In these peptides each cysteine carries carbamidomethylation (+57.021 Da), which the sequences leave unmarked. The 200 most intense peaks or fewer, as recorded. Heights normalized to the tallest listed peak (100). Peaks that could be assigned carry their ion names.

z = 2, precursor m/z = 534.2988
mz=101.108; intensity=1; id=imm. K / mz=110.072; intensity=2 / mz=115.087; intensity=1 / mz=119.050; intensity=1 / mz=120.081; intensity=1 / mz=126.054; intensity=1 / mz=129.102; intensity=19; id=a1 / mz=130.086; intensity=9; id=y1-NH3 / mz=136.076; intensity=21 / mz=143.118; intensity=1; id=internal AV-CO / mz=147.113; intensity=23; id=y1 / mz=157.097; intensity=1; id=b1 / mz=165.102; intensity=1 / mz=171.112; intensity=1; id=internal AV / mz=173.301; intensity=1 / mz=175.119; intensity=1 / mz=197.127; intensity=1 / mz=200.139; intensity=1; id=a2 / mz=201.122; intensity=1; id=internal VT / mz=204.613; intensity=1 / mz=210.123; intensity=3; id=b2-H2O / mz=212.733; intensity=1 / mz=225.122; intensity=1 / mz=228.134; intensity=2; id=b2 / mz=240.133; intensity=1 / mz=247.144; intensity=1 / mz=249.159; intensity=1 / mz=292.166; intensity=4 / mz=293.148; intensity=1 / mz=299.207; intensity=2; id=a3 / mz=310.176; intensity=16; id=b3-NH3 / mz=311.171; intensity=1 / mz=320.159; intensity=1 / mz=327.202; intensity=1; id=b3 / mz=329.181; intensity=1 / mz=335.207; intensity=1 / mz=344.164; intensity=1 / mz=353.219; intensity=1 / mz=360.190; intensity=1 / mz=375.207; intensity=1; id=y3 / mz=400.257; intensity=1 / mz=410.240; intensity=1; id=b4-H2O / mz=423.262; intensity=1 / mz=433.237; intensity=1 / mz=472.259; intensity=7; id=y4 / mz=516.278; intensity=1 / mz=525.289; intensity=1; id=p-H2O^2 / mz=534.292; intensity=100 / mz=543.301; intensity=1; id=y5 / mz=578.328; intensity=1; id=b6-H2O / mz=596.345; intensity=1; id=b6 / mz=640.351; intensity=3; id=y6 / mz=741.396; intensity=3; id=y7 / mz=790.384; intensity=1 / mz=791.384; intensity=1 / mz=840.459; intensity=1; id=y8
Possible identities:
* (fo)-KAVTPAPPMK	0.70

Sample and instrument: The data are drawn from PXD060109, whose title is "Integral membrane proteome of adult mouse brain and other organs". The sample was sourced from Mus musculus. Conditions of this sample: genotype: wild type; material: heart; extract: integral membrane fraction (carbonate-extracted); time: adult. The protein sample was treated with trypsin for digestion.